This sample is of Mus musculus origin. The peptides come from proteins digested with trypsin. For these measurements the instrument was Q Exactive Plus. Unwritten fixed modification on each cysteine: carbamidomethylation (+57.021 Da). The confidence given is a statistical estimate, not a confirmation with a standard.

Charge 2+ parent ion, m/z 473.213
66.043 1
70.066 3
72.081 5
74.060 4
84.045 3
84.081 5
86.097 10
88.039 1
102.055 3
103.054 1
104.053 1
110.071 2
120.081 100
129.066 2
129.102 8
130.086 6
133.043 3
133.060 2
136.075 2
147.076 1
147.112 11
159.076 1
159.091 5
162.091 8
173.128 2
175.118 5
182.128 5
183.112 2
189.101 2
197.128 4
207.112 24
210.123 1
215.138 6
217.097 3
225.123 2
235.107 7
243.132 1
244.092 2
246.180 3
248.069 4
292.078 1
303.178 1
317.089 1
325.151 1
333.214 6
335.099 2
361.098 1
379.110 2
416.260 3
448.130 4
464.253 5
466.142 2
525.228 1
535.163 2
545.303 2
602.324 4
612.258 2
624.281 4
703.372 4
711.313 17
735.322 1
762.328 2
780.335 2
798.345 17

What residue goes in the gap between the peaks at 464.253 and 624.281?
For a gap of 160.028, the match is cysteine (C) with carbamidomethylation, with residue mass 160.031.

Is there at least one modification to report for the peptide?
Negative.

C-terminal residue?
Lysine, K.

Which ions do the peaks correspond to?
72.081  Imm-V
84.081  Imm-K-NH3
104.053  Imm-M
120.081  Imm-F
129.102  y1-H2O+
130.086  y1-NH3+
133.043  Imm-C(cam)
147.112  y1+
207.112  a2+
217.097  b2-H2O+
235.107  b2+
246.180  y2+
248.069  internal-SC
292.078  internal-CM
317.089  internal-SSC-H2O
333.214  y3+
335.099  internal-SSC
361.098  internal-SCM-H2O
379.110  internal-SCM
464.253  y4+
466.142  internal-SSCM
624.281  y5+
711.313  y6+
780.335  y7-H2O+
798.345  y7+

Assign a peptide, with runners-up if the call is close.
- FSSCMSVK [99%]

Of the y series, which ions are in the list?
y1, y2, y3, y4, y5, y6 and y7.

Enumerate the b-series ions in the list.
b2.

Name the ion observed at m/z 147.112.
At m/z 147.112: y1+, corresponding to the last residue (K), charge 1+.